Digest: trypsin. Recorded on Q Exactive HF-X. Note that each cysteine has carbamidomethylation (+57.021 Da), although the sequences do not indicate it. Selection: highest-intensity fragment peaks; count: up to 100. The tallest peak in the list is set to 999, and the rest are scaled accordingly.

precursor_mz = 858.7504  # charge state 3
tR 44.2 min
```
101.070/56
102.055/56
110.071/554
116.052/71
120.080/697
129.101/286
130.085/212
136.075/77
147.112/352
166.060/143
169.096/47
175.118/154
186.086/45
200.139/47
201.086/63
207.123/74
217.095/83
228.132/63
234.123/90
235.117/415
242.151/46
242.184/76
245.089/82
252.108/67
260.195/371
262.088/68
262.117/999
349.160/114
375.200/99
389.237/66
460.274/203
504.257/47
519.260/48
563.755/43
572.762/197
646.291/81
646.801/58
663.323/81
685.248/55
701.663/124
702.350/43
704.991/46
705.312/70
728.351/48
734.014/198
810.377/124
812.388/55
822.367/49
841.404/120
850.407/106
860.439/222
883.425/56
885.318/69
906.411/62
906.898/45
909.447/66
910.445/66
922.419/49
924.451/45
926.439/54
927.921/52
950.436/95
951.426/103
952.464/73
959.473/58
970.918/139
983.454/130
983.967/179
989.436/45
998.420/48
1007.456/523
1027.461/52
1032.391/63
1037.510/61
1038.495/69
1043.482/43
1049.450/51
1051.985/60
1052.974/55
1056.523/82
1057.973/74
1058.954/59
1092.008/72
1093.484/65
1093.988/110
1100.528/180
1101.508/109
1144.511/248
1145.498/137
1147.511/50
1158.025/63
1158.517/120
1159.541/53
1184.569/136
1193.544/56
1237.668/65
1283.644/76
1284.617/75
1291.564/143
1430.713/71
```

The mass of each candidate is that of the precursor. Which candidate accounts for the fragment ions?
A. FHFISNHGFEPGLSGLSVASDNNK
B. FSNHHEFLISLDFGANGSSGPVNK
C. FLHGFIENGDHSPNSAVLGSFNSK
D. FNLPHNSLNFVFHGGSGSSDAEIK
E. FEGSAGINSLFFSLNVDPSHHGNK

Pick D, FNLPHNSLNFVFHGGSGSSDAEIK.

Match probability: 99%
Identified fragments: b2 = 262.117 | immonium F = 120.080 | immonium H = 110.071 | y11 = 1007.456 | int(PH) = 235.117 | y2 = 260.195 | y1 = 147.112 | y1-H2O = 129.101 | y12 = 1144.511 | y1-NH3 = 130.085 | y4 = 460.274 | y21^3+ = 734.014 | y12^2+ = 572.762 | y21^2+ = 1100.528 | b10 = 1184.569 | y19^2+ = 983.454 | b7 = 810.377 | b22^2+ iso1 = 1158.517 | b15^2+ = 841.404 | int(PHN) = 349.160 | b21^2+ iso1 = 1093.988 | b3 = 375.200 | y10 = 950.436 | a2 = 234.123 | b2-NH3 = 245.089 | y13^2+ = 646.291 | b11 = 1283.644 | y2-H2O = 242.184 | int(PH-CO) = 207.123 | b20^2+ = 1057.973 | y21-NH3^2+ = 1092.008 | b12 = 1430.713 | int(HN) = 252.108 | y3 = 389.237 | b21^2+ = 1093.484 | int(NL) = 228.132 | b22^2+ = 1158.025 | int(AE) = 201.086 | b9 = 1037.510 | y20^2+ = 1051.985 | immonium E = 102.055 | y18^2+ = 926.439 | b9^2+ = 519.260 | int(NL-CO) = 200.139 | y11-H2O = 989.436 | y12-H2O^2+ = 563.755 | y20-NH3^2+ = 1043.482